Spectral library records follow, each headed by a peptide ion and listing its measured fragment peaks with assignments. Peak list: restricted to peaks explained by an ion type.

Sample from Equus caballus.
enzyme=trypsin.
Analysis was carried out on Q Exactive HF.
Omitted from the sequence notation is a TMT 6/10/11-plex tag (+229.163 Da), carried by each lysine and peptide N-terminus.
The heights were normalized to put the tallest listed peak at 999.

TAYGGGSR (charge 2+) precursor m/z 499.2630
112.087 295 immonium R-NH3
136.076 301 immonium Y
158.092 734 y1-NH3
175.119 988 y1
230.170 999 tag ion
245.124 267 y2-NH3
259.103 78 int GGGS
302.146 179 y3-NH3
303.223 253 a1
319.172 67 y3
331.217 601 b1
359.167 120 y4-NH3
374.260 135 a2
376.193 107 y4
384.244 67 b2-H2O
402.255 489 b2
416.188 220 y5-NH3
433.215 261 y5
490.261 352 precursor-H2O^2+
537.323 183 a3
565.318 356 b3
579.252 97 y6-NH3
596.277 265 y6
622.340 356 b4
650.289 78 y7-NH3
667.316 537 y7
679.361 399 b5
708.387 140 a6
736.382 542 b6
795.422 250 a7
823.418 157 b7
Conf.: near certain, 99%